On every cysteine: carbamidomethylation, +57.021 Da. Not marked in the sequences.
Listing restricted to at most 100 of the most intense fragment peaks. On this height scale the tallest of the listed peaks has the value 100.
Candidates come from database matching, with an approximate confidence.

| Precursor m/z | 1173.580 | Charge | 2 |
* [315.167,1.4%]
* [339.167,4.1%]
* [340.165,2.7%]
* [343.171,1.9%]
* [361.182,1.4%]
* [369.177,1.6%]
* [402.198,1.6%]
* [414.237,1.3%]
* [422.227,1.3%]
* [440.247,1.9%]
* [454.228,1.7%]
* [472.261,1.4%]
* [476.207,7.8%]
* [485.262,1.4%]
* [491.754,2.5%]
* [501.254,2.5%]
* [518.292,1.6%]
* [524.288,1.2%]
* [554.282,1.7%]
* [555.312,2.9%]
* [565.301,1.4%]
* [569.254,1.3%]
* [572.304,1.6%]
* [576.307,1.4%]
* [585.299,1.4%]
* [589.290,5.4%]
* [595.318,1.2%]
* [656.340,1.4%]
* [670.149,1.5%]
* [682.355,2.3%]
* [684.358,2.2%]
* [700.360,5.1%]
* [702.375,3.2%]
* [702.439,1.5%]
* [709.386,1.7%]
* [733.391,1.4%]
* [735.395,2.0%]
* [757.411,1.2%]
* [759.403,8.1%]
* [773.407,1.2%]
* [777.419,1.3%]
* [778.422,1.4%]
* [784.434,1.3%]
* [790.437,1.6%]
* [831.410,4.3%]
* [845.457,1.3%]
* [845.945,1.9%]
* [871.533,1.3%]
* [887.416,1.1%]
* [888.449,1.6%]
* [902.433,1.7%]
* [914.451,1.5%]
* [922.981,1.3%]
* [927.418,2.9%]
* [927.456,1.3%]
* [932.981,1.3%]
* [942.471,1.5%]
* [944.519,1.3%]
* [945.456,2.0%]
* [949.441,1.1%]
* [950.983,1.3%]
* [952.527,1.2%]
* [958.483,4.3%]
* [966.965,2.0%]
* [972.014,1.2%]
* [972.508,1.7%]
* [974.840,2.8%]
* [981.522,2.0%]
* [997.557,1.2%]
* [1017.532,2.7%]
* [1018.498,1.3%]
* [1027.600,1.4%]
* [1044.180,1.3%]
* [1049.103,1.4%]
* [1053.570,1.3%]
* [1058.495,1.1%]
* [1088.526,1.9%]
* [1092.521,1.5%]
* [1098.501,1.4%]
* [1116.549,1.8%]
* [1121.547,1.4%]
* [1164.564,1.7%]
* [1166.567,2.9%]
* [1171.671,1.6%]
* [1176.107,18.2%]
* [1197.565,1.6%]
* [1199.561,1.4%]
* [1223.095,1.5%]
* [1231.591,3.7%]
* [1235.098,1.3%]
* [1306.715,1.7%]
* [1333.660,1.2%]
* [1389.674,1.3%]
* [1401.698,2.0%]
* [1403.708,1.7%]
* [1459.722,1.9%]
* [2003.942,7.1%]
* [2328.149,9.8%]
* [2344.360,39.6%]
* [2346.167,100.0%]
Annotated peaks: 361.182 = y3, 476.207 = y4, 589.290 = y5, 702.375 = y6, 759.403 = y7, 958.483 = y9, 1231.591 = y11, 1401.698 = y13, 966.965 = y19^2+, 2003.942 = y20, 1088.526 = y22^2+, 414.237 = b5, 572.304 = b7, 700.360 = b9, 831.410 = b10, 945.456 = b11, 1459.722 = b16, 343.171 = y3-H2O, 684.358 = y6-H2O, 1053.570 = y10-H2O, 914.451 = y18-H2O^2+, 554.282 = b7-H2O, 682.355 = b9-H2O, 927.418 = b11-H2O, 1164.564 = precursor-H2O^2+
Likeliest peptide: AVTAASAGAMNAVCLAQGLIDEGR
Estimated probability: 99%
Modifications: only the fixed ones; Formula: C96H164N30O34S2; Monoisotopic mass: 2345.1468 Da; Explained intensity: 22%; Measured neutral mass: 2345.145 Da

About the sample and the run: The biological source of the sample is Caulobacter vibrioides NA1000. Sample conditions: strain: NA1000; material: whole cells. Proteins were digested with trypsin. Acquired on timsTOF Pro.